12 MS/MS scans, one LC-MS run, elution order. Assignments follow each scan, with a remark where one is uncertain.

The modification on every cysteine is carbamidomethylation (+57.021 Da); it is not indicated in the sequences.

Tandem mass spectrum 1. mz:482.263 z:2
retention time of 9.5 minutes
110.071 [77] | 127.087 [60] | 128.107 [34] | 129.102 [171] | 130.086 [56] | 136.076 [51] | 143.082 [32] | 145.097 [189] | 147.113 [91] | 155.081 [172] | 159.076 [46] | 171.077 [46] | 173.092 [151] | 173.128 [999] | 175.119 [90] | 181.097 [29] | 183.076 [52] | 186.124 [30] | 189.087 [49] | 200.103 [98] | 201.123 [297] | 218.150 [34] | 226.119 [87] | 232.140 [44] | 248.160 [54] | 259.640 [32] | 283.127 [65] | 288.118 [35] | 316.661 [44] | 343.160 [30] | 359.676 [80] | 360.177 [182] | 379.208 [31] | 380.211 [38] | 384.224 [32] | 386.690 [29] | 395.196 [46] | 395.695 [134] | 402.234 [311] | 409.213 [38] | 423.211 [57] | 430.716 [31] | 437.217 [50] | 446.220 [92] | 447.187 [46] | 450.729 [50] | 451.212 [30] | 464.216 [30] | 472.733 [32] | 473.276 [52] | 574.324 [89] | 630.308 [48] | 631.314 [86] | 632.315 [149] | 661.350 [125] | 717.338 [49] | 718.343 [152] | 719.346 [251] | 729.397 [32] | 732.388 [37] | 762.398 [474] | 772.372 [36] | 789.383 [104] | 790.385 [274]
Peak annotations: 129.102 = y1-H2O+, 130.086 = y1-NH3+, 147.113 = y1+, 173.128 = a2+, 201.123 = b2+, 218.150 = y2+, 384.224 = y4-H2O+, 402.234 = y4+, 473.276 = y5+, 574.324 = y6+, 661.350 = y7+, 762.398 = y8+
Putative peptide: TVTSTAPSAK picked at isotope +1 (secure)

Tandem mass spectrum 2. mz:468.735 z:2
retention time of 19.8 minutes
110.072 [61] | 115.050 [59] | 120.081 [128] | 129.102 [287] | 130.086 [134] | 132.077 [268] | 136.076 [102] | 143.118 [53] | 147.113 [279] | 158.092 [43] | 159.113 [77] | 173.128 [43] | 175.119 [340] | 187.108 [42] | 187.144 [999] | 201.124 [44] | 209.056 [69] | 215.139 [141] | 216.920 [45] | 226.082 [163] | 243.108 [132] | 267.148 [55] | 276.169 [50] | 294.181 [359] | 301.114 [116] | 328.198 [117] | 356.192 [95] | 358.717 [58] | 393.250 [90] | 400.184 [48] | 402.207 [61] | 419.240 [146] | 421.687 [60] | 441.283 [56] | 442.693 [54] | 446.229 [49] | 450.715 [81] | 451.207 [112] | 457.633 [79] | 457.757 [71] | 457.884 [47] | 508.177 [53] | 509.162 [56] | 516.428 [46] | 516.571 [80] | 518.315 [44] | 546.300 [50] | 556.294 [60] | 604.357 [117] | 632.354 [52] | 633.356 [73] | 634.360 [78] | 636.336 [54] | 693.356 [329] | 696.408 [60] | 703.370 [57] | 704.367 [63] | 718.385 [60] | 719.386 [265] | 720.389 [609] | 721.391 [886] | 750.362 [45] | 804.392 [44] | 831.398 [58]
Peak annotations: 120.081 = immonium F, 129.102 = y1-H2O+, 130.086 = y1-NH3+, 147.113 = y1+, 226.082 = b2-NH3+, 243.108 = b2+, 276.169 = y2-H2O+, 294.181 = y2+, 301.114 = int. GNE, 393.250 = y3+, 400.184 = int. GNEV, 402.207 = y7-H2O++, 636.336 = y5+, 693.356 = y6+, 804.392 = y7-NH3+
Putative peptide: NQGNEVFK picked at isotope +1 (secure)

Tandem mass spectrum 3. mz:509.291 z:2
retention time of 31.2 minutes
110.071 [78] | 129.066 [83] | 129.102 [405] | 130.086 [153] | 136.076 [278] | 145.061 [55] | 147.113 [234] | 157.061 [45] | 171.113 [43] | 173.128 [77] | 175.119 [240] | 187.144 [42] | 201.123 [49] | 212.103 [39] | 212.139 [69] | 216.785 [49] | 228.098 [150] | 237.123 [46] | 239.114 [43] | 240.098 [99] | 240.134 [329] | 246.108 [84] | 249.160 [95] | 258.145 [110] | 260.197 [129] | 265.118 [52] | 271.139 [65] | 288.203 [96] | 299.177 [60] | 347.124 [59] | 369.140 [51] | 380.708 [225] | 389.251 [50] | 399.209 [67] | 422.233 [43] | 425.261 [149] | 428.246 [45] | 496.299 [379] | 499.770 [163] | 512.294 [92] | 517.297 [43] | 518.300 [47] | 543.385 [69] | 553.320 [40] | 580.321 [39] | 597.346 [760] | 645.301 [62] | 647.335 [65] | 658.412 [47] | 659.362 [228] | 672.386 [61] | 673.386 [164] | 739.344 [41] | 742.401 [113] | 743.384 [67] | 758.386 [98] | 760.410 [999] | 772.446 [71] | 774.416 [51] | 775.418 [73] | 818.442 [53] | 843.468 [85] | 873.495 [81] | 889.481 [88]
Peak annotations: 129.102 = y1-H2O+, 130.086 = y1-NH3+, 147.113 = y1+, 260.197 = y2+, 543.385 = y5+, 645.301 = b6+, 658.412 = y6+, 758.386 = b7+, 818.442 = y7+, 889.481 = y8+
Putative peptide: KACN[Deamidated]GLLLK (probable)

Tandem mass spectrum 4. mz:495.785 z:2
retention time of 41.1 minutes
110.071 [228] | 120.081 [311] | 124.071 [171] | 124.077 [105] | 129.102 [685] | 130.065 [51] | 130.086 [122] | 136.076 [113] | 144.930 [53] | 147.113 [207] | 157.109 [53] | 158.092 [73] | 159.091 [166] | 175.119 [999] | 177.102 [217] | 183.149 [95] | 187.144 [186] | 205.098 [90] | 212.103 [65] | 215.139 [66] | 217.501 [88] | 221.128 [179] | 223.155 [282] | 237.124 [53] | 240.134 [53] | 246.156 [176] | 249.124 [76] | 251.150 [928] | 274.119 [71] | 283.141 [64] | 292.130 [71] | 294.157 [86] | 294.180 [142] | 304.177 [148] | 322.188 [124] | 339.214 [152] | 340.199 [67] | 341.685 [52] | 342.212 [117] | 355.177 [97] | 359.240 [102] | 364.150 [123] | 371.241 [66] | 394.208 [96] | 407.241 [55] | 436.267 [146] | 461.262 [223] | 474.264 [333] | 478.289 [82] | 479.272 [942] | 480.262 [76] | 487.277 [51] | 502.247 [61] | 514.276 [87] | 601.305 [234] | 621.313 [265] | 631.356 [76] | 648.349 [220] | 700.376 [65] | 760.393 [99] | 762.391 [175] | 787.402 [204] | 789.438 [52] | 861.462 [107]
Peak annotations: 120.081 = immonium F, 129.102 = y1-H2O+, 130.086 = y1-NH3+, 147.113 = y1+, 159.091 = immonium W, 294.180 = y2+, 342.212 = b3+, 480.262 = y3+, 648.349 = y5+, 762.391 = y6+, 861.462 = y7+
Putative peptide: KVNPAWFK picked at isotope +1 (probable)

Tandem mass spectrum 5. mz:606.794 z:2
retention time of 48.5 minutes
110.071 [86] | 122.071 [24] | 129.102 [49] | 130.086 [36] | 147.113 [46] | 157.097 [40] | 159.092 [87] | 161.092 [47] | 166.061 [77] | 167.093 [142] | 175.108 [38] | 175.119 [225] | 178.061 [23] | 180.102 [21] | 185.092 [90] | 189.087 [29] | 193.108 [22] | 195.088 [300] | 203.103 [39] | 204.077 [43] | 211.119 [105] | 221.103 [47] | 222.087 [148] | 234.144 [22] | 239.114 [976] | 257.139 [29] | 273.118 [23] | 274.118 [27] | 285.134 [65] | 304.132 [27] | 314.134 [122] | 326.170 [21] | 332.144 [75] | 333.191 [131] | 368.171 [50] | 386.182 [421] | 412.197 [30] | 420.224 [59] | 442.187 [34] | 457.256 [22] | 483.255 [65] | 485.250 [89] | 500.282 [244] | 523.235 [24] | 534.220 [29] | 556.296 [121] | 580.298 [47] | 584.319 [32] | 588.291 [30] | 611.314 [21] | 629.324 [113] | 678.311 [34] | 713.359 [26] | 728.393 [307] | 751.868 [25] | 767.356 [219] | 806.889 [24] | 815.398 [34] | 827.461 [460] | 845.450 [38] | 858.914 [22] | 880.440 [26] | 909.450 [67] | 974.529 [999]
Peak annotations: 129.102 = y1-H2O+, 130.086 = y1-NH3+, 147.113 = y1+, 175.108 = a2+, 185.092 = b2-H2O+, 203.103 = b2+, 234.144 = y2+, 314.134 = b3-H2O+, 332.144 = b3+, 523.235 = y5+, 767.356 = y7+, 880.440 = y8+
Putative peptide: TTEIPFSSDSK picked at isotope +1 (probable)

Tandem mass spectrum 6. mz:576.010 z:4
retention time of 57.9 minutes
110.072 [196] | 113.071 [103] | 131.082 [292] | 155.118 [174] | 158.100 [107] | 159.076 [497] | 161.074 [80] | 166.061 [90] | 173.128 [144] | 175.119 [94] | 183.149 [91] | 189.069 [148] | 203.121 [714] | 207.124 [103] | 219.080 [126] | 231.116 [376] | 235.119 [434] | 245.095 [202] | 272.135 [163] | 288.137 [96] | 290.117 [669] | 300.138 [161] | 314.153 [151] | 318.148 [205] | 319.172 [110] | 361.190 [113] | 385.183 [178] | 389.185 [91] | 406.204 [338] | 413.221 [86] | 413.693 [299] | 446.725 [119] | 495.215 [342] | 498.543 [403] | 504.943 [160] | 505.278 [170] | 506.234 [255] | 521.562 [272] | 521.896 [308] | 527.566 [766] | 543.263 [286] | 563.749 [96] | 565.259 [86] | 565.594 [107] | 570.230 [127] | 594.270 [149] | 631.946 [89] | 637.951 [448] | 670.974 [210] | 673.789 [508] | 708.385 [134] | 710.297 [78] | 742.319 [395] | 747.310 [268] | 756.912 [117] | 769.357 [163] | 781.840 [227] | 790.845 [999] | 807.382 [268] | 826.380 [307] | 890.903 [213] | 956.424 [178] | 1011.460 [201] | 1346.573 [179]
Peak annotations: 110.072 = immonium H, 131.082 = a2+, 159.076 = b2+, 161.074 = int. GM-CO, 175.119 = y1+, 189.069 = int. GM, 203.121 = int. MV-CO, 207.124 = int. PH-CO, 219.080 = int. MS, 231.116 = int. MV, 235.119 = int. PH, 272.135 = y5++, 288.137 = int. GMV, 290.117 = b3+, 300.138 = int. VMS-H2O, 318.148 = int. VMS, 319.172 = y3+, 361.190 = a4+, 385.183 = y7++, 389.185 = b4+, 406.204 = y4+, 413.693 = y8++, 495.215 = y14+++, 527.566 = y15+++, 543.263 = y5+, 563.749 = y11++, 565.259 = y16+++, 565.594 = y16+++ iso1, 570.230 = int. PHGYD, 594.270 = y17+++, 637.951 = y18+++, 670.974 = y19+++, 742.319 = y14++, 769.357 = y7+, 781.840 = y15-H2O++, 790.845 = y15++, 826.380 = y8+, 890.903 = y17++, 956.424 = y18++, 1346.573 = b13+
Putative peptide: TGMVMSLPHGYDGQGPEHSSGR picked at isotope +1 (secure)

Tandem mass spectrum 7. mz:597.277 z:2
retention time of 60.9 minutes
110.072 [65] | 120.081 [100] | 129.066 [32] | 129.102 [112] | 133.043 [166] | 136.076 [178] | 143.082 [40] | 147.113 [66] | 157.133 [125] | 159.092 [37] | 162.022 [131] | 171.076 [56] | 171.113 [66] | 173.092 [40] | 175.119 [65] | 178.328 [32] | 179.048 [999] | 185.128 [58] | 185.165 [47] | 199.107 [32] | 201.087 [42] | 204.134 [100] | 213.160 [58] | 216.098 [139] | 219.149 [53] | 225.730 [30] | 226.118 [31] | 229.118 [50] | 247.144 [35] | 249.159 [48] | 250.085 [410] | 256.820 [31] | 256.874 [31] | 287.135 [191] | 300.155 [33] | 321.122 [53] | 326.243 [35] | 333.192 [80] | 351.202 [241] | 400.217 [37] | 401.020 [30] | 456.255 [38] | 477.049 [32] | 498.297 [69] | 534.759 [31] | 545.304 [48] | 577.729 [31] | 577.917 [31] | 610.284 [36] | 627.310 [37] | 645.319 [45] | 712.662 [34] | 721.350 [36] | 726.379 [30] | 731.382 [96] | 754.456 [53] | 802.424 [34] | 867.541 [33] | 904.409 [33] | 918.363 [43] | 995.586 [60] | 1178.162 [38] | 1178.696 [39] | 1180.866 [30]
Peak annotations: 133.043 = immonium C(cam), 179.048 = y1+, 216.098 = b2+, 250.085 = y2+, 287.135 = b3+, 300.155 = int. AVE, 321.122 = y3+, 400.217 = b4+, 627.310 = b7-H2O+, 645.319 = b7+, 726.379 = b8-H2O+
Putative peptide: TNALSSAVEAAC (secure)

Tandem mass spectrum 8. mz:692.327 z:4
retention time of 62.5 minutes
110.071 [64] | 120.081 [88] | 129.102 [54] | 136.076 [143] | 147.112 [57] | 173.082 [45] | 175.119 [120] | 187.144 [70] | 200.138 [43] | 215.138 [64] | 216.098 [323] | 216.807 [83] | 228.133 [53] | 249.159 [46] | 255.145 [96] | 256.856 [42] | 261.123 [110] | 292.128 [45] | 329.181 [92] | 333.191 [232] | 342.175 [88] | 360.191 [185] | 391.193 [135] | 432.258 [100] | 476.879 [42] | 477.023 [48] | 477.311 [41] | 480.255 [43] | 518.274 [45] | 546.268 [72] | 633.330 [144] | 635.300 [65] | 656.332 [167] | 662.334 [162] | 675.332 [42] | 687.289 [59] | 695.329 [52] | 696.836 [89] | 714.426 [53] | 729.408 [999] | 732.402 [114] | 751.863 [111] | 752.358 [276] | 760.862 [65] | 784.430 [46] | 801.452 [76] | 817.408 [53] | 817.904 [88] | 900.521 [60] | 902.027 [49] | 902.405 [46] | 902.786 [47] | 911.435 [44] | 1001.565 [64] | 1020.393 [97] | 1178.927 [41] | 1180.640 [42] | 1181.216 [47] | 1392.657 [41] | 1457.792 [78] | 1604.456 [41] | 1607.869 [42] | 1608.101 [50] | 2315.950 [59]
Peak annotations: 175.119 = y1+, 200.138 = a2+, 228.133 = b2+, 329.181 = int. IQS, 391.193 = y3+, 633.330 = y4+, 687.289 = b6+, 696.836 = y10++, 732.402 = y5+, 751.863 = y11-H2O++, 752.358 = y11-NH3++, 760.862 = y11++, 817.408 = y12++, 817.904 = y12++ iso1, 1020.393 = b9+, 1392.657 = y10+
Putative peptide: LNSDEQMSDLIQSDDTK[GG]VK[GG]SER (uncertain)

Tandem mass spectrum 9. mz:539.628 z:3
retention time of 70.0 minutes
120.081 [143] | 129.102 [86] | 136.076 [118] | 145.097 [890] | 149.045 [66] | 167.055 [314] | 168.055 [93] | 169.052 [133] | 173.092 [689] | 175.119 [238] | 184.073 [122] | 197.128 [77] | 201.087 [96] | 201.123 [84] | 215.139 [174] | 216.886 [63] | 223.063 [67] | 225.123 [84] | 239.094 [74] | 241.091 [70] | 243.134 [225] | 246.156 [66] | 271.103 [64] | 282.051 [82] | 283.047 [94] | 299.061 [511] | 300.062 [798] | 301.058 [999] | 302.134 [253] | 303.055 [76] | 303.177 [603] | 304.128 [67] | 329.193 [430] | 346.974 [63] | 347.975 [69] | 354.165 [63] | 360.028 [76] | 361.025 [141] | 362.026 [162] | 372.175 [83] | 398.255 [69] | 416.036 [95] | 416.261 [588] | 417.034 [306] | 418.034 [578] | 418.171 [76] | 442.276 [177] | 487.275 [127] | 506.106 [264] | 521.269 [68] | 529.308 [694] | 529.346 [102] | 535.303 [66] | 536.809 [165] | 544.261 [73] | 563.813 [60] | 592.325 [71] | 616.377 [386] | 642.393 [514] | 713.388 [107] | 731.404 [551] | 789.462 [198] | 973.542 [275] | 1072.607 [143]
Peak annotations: 145.097 = a2+, 173.092 = b2+, 175.119 = y1+, 246.156 = y2+, 302.134 = b3+, 303.177 = y3+, 354.165 = int. ELE-H2O, 372.175 = int. ELE, 416.261 = y4+, 487.275 = y8++, 529.346 = y5+, 536.809 = y9++, 544.261 = b5+, 592.325 = y10-H2O++, 616.377 = y6+, 713.388 = y7-H2O+, 731.404 = y7+, 973.542 = y8+, 1072.607 = y9+
Putative peptide: TAELEVK[GG]DSLLGAR picked at isotope +1 (secure)

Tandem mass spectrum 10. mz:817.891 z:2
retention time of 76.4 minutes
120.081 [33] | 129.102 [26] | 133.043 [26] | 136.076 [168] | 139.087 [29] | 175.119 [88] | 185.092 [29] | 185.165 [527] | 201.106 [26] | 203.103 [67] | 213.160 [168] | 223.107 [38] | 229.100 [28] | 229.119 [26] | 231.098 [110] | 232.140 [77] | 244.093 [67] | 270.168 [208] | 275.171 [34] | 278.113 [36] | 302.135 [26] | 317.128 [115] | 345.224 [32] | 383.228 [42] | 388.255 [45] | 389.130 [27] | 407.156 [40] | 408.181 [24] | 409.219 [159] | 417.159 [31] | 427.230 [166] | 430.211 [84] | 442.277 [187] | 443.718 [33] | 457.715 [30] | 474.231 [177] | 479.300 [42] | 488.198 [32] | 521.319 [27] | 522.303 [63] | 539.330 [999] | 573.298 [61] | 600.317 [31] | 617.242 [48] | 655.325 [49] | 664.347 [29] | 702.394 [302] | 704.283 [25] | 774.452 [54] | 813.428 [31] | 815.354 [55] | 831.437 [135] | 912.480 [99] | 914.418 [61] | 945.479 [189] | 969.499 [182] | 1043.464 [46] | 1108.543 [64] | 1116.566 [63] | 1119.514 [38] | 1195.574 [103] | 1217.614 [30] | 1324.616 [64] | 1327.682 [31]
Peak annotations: 120.081 = immonium F, 175.119 = y1+, 203.103 = a2+, 231.098 = b2+, 302.135 = b3+, 417.159 = b4+, 474.231 = y4+, 573.298 = y5+, 704.283 = b7-H2O+, 912.480 = y8+, 914.418 = b9-H2O+, 969.499 = y9+, 1043.464 = b10-H2O+, 1116.566 = y10+, 1217.614 = y11+
Putative peptide: TEADTFGPLEVPSDR picked at isotope +1 (secure)

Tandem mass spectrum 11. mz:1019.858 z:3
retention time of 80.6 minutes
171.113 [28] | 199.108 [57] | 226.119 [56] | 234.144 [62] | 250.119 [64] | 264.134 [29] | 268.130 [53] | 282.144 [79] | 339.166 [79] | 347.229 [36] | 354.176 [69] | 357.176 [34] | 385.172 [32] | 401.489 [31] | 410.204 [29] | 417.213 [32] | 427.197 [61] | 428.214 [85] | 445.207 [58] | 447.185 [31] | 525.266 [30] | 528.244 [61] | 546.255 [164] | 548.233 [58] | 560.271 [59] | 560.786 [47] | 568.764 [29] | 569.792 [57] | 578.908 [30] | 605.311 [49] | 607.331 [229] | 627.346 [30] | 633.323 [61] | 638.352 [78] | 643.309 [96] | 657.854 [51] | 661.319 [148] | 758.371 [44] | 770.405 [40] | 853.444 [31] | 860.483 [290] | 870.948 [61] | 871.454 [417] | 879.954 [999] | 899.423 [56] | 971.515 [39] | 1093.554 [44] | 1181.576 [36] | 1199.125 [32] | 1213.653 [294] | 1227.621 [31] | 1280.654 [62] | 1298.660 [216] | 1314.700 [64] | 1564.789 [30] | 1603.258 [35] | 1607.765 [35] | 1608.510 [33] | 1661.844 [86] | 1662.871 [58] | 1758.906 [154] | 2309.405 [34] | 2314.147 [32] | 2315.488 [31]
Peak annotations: 171.113 = a2+, 199.108 = b2+, 226.119 = int. PQ, 234.144 = y2+, 264.134 = int. PPS-H2O, 282.144 = int. PPS, 347.229 = y3+, 354.176 = int. PQQ, 357.176 = a4+, 385.172 = b4+, 428.214 = int. PTSAA, 445.207 = int. PPSY, 447.185 = int. PEGY, 525.266 = int. PTSAAP, 546.255 = int. PPSYT, 548.233 = b5+, 560.271 = int. PEGYL, 607.331 = y10++, 627.346 = int. PSSK[GG]L, 633.323 = a6+, 643.309 = b6-H2O+, 657.854 = y11++, 661.319 = b6+, 758.371 = b7+, 853.444 = b8-H2O+, 860.483 = y7+, 870.948 = y15-H2O++, 871.454 = b8+, 879.954 = y15++, 971.515 = y8-NH3+, 1093.554 = y20++, 1213.653 = y10+, 1227.621 = b12+, 1280.654 = b13-H2O+, 1298.660 = b13+, 1314.700 = y11+, 1564.789 = y13+, 1661.844 = y14+, 1758.906 = y15+
Putative peptide: TPEGYLPIPTSAAPPSYTPQQPSSK[GG]LSK picked at isotope +1 (secure)

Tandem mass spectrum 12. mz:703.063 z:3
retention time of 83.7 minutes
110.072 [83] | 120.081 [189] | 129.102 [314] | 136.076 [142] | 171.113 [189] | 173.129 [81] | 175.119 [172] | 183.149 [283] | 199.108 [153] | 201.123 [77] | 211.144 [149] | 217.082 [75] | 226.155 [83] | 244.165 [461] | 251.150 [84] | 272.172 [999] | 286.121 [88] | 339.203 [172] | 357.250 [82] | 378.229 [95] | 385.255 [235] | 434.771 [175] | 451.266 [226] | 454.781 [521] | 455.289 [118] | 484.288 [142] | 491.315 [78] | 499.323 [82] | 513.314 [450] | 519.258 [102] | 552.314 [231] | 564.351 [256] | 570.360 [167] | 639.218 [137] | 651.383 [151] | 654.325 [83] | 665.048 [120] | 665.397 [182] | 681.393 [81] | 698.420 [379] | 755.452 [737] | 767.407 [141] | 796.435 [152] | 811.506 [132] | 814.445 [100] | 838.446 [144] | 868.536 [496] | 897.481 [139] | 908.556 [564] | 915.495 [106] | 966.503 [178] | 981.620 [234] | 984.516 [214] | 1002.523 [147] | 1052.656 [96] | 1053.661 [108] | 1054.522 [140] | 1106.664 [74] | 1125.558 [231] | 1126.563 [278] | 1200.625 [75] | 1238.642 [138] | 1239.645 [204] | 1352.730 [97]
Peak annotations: 120.081 = immonium F, 136.076 = immonium Y, 175.119 = y1+, 272.172 = y2+, 339.203 = int. QIP, 378.229 = y5++, 385.255 = y3+, 434.771 = y6++, 484.288 = int. IK[GG]Q, 491.315 = y7++, 513.314 = y4+, 654.325 = b5+, 755.452 = y5+, 767.407 = b6+, 838.446 = b7+, 868.536 = y6+, 981.620 = y7+, 1052.656 = y8+, 1053.661 = y8+ iso1, 1054.522 = b9+, 1125.558 = b10+, 1126.563 = b10+ iso1, 1238.642 = b11+, 1239.645 = b11+ iso1
Putative peptide: KYNTFLASEALIK[GG]QIPR picked at isotope +1 (secure)

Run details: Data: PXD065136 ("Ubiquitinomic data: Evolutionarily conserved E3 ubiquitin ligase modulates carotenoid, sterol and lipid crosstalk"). This sample is of Phaffia rhodozyma origin. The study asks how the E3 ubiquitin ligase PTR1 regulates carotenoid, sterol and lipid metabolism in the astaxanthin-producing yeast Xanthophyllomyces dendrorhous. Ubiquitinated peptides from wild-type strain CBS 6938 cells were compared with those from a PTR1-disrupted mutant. Conditions of this sample: strain: CBS 6938; material: cells; time: 12 h culture; extract: K-ε-GG ubiquitin remnant peptide enrichment. For digestion, trypsin was used. Fragmentation: HCD; instrument: Q Exactive HF-X.